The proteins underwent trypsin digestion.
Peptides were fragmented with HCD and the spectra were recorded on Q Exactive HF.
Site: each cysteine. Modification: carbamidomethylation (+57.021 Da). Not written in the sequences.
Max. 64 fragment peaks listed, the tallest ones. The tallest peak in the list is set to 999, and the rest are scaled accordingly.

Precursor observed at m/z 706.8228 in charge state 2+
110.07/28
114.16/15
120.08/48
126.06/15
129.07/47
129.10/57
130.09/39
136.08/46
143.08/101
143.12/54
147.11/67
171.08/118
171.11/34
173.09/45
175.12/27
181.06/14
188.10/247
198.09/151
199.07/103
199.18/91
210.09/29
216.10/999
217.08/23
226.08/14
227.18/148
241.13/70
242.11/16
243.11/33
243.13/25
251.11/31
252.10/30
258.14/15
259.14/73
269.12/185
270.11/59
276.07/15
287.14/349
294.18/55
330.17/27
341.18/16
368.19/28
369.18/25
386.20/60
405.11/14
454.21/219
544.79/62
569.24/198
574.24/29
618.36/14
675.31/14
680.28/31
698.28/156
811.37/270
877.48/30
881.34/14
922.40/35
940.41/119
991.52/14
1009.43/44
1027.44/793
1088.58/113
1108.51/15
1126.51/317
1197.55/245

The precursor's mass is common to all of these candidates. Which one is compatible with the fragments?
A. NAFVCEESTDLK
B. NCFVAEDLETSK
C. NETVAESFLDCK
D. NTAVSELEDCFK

Option: D; peptide: NTAVSELEDCFK. The b and y ions that match come to 1 for A, 1 for B, 1 for C and 13 for D.

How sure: 0.99
What each peak is: 216.10 -> b2; 1027.44 -> y8; 287.14 -> b3; 1126.51 -> y9; 811.37 -> y6; 188.10 -> a2; 1197.55 -> y10; 454.21 -> y3; 569.24 -> y4; 269.12 -> b3-H2O; 698.28 -> y5; 198.09 -> b2-H2O; 940.41 -> y7; 199.07 -> b2-NH3; 259.14 -> a3; 147.11 -> y1; 386.20 -> b4; 270.11 -> b3-NH3; 129.10 -> y1-H2O; 294.18 -> y2; 143.12 -> int. AV-CO; 120.08 -> imm. F; 173.09 -> int. TA; 1009.43 -> y8-H2O; 130.09 -> y1-NH3; 922.40 -> y7-H2O; 171.11 -> int. AV; 680.28 -> y5-H2O; 368.19 -> b4-H2O; 330.17 -> int. SEL; 369.18 -> b4-NH3; 243.13 -> int. EL; 217.08 -> int. SE; 258.14 -> int. AVS; 276.07 -> int. DC; 405.11 -> int. EDC